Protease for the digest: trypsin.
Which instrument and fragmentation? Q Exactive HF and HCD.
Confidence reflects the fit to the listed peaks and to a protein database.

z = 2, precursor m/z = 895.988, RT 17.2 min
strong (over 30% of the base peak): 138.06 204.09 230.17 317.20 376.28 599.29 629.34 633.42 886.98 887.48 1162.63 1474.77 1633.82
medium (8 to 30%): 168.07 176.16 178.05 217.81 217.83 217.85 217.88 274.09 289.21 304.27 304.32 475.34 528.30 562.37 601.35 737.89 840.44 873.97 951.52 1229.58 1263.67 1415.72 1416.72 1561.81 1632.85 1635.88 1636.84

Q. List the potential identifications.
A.
  [+229.1629]-SPNTPNSSTNSVK[+229.1629], 0.99

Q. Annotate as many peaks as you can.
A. tag ion at 230.17, a1 at 289.21, b1 at 317.20, y1 at 376.28, y2 at 475.34, b3 at 528.30, y3 at 562.37, a4 at 601.35, b4 at 629.34, y12 2+ at 737.89, b6 at 840.44, precursor-H2O 2+ at 886.98, precursor-NH3 2+ at 887.48, y7 at 951.52, y9 at 1162.63, b10 at 1229.58, y10 at 1263.67, b12 at 1415.72, b12 isotope at 1416.72, y12 at 1474.77

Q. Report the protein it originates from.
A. OXA1L, mitochondrial inner membrane protein (Oxa1l, D3ZRH1), residues 475 to 487; number of other genes with the same peptide: 1.

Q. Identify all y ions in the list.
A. y1, y2, y3, y7, y9, y10 and y12.